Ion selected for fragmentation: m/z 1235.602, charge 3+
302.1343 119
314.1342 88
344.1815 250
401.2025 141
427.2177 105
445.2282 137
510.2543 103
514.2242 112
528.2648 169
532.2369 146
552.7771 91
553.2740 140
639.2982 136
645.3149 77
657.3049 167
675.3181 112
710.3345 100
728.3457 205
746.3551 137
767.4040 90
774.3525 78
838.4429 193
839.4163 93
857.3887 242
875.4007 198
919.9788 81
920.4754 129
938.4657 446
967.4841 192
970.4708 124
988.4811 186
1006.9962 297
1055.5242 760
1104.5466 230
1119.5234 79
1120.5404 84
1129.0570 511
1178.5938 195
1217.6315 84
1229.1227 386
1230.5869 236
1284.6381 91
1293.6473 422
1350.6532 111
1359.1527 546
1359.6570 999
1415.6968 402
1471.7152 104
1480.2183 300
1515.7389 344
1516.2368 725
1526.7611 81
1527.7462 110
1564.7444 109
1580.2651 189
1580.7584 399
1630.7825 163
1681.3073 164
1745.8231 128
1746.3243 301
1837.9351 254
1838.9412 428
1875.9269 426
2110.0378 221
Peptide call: TLETTEAELMETVFPHPTLSEMLHEATLSAYGR
How sure: 0.99
Bonds covered: 23 of 32; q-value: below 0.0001; From protein: Dihydrolipoyl dehydrogenase (Pden_0611, A1AZM9); Residues: 427-459; Precursor neutral mass: 3703.784 Da
Assigned peaks: 553.2740 y5, 767.4040 y7, 838.4429 y8, 967.4841 y9, 1104.5466 y10, 552.7771 y10^2+, 1217.6315 y11, 1564.7444 y14, 839.4163 y15^2+, 1875.9269 y17, 938.4657 y17^2+, 1006.9962 y18^2+, 2110.0378 y19, 1055.5242 y19^2+, 1129.0570 y20^2+, 1178.5938 y21^2+, 1229.1227 y22^2+, 1293.6473 y23^2+, 1359.1527 y24^2+, 1415.6968 y25^2+, 1480.2183 y26^2+, 1515.7389 y27^2+, 1580.2651 y28^2+, 1630.7825 y29^2+, 1681.3073 y30^2+, 1745.8231 y31^2+, 344.1815 b3, 445.2282 b4, 675.3181 b6, 746.3551 b7, 875.4007 b8, 988.4811 b9, 1119.5234 b10, 1120.5404 y20-NH3^2+, 1284.6381 y23-H2O^2+, 1350.6532 y24-NH3^2+, 1471.7152 y26-NH3^2+, 427.2177 b4-H2O, 528.2648 b5-H2O, 657.3049 b6-H2O, 728.3457 b7-H2O, 857.3887 b8-H2O, 970.4708 b9-H2O, 302.1343 internal-TEA, 1359.6570 y24^2+ iso1, 1516.2368 y27^2+ iso1, 1580.7584 y28^2+ iso1, 1746.3243 y31^2+ iso1

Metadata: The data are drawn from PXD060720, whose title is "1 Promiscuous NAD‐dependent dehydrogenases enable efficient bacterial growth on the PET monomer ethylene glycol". The specimen is from Paracoccus denitrificans SD1. Sample details: material: cells. Peptides were produced with trypsin as the protease. Precursors were fragmented using HCD; instrument: Orbitrap Exploris 480.